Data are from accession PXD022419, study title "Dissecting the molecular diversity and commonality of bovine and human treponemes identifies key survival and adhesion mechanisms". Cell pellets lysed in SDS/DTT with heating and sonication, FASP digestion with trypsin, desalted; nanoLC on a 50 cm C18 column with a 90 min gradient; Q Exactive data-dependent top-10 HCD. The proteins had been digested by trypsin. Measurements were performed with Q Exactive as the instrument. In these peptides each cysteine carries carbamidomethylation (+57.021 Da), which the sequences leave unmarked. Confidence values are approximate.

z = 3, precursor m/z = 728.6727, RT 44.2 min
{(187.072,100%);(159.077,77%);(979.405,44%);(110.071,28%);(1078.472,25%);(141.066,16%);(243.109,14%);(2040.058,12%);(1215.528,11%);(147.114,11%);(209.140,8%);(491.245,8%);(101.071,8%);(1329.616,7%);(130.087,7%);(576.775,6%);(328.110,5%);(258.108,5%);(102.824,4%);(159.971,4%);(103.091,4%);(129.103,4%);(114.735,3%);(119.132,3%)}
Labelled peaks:
m/z 101.071: imm Q
m/z 110.071: imm H
m/z 129.103: y1-H2O
m/z 130.087: y1-NH3
m/z 147.114: y1
m/z 159.077: a2
m/z 187.072: b2
m/z 243.109: int NQ
m/z 258.108: b3
m/z 491.245: y4
m/z 979.405: y9
m/z 1078.472: y10
m/z 1215.528: y11
Assignment: DAADNQLQLHVGANMDQSEK (0.90)
Formula: C88H142N28O35S
Precursor neutral mass: 2182.996 Da
Order not fixed by the main ion series: D1-A2, D4-L9, G12-D16, Q17-E19